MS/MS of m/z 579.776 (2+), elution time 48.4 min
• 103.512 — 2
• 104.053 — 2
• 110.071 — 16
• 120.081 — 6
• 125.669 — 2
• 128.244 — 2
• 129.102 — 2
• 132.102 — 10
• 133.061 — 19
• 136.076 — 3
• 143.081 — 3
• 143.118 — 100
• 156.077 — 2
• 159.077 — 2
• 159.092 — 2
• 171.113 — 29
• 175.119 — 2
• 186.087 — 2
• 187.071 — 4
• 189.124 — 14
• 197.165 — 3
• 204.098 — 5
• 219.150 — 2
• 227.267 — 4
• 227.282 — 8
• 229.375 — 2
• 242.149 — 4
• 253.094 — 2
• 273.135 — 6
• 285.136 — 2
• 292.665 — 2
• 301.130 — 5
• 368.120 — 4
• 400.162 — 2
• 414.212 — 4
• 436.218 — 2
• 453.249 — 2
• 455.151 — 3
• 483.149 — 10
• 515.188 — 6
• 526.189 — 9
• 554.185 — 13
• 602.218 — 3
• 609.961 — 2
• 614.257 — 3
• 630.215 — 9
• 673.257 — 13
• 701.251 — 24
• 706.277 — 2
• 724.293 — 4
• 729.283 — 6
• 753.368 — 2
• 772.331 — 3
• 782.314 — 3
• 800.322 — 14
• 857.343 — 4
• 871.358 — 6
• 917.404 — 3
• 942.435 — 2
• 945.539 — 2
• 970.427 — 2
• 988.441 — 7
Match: GLADDDHFVGL [secure, 99%]
Elemental formula: C51H75N13O18
Share of listed intensity explained: 54%
Bond coverage: 6 of 10
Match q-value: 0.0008
Cleavage: one end was not made by the enzyme
Order not fixed by the main ion series: G1-L2, D4-H7
Labelled peaks:
immonium H: 110.071
immonium F: 120.081
y(1): 132.102
a(2): 143.118
internal-AD-28: 159.077
b(2): 171.113
internal-AD: 187.071
y(2): 189.124
b(3): 242.149
internal-DH: 253.094
internal-HF: 285.136
internal-DDH: 368.120
internal-DHF: 400.162
internal-DDDH: 483.149
internal-DDHF: 515.188
b(7)-18: 706.277
b(7): 724.293
b(8): 871.358
y(8): 917.404
a(9): 942.435
b(9): 970.427
y(9): 988.441

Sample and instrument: Digestion enzyme: trypsin. Fragmentation technique: HCD.